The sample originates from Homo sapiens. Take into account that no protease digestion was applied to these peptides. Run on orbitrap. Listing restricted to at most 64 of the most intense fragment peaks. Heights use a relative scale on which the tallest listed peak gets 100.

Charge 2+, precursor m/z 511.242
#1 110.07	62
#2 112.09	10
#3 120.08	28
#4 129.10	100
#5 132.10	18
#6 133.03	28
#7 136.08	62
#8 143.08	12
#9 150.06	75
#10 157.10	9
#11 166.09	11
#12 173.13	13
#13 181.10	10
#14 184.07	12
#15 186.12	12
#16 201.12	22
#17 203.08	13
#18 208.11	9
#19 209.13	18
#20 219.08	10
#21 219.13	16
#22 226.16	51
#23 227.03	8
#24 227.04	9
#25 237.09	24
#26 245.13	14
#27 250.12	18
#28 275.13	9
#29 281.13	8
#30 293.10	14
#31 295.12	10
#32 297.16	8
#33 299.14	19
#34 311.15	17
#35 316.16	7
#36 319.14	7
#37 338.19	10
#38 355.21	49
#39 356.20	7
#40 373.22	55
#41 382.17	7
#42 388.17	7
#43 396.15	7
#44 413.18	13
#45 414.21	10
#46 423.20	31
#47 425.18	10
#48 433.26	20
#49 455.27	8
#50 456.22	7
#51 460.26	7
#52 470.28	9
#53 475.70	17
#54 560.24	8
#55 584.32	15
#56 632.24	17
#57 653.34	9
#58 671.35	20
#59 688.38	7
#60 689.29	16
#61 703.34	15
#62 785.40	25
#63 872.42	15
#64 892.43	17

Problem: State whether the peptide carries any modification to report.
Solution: No modification to report.

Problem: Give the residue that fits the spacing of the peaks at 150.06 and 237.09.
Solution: The difference is 87.03, which corresponds to serine (S), residue mass 87.03.

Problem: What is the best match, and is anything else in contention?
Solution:
1) KPFPNSNSM 99%

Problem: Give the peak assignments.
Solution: 120.08 imm(F); 150.06 y1; 209.13 b2-NH3; 219.08 y2-H2O; 226.16 b2; 237.09 y2; 281.13 int. PNS-H2O; 299.14 int. PNS; 355.21 b3-H2O; 356.20 b3-NH3; 373.22 b3; 413.18 int. PNSN; 456.22 int. PFPN; 470.28 b4; 584.32 b5; 632.24 y6-NH3; 653.34 b6-H2O; 671.35 b6; 785.40 b7

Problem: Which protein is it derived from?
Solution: Lymphocyte cytosolic protein 2 (LCP2, Q13094), residues 164 to 172.

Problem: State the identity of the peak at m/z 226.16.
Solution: mz=226.16; ion=b2; description=the first 2 residues (KP), charge 1+

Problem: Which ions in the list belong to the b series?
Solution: b2, b3, b4, b5, b6 and b7.